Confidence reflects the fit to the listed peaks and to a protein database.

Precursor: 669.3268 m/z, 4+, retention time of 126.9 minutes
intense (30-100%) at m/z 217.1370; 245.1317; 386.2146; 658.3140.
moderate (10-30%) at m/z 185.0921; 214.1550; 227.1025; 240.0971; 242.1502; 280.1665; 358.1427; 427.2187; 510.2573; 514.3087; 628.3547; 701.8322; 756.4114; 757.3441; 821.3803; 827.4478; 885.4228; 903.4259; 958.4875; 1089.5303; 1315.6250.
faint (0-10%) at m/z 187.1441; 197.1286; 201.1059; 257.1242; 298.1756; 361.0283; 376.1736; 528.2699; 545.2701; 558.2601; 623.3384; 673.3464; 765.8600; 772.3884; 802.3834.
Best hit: MIMPSLETLQQSPEMMAQNKPGGR
Probability correct: 99%
Molecular formula: C111H188N32O36S4 | Precursor mass error: +1.3 ppm | Bonds covered: 15 of 23 | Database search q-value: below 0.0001 | From protein: Uncharacterized protein (LtaPh_3535400, A0A640KU25) | Protein positions: 377-400 | Organism: Leishmania tarentolae
Peaks accounted for: 185.0921 (int PS), 214.1550 (int LQ-CO), 217.1370 (a2), 227.1025 (int PE), 242.1502 (int LQ), 245.1317 (b2), 257.1242 (int QQ), 280.1665 (int PSL-H2O), 298.1756 (int PSL), 358.1427 (int PEM), 376.1736 (b3), 386.2146 (y4), 427.2187 (int PSLE), 514.3087 (y5), 528.2699 (int PSLET), 545.2701 (y10(2+)), 628.3547 (y6), 658.3140 (y12(2+)), 673.3464 (b6), 701.8322 (y13(2+)), 756.4114 (y7), 757.3441 (y14-NH3(2+)), 765.8600 (y14(2+)), 802.3834 (b7), 821.3803 (y15-NH3(2+)), 827.4478 (y8), 885.4228 (b8-H2O), 903.4259 (b8), 958.4875 (y9), 1089.5303 (y10), 1315.6250 (y12)

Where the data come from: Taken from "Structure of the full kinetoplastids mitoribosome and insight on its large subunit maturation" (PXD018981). Organisms in this study: Leishmania tarentolae and Trypanosoma cruzi cruzi. Digestion: trypsin. Recorded with HCD fragmentation (instrument: Q Exactive).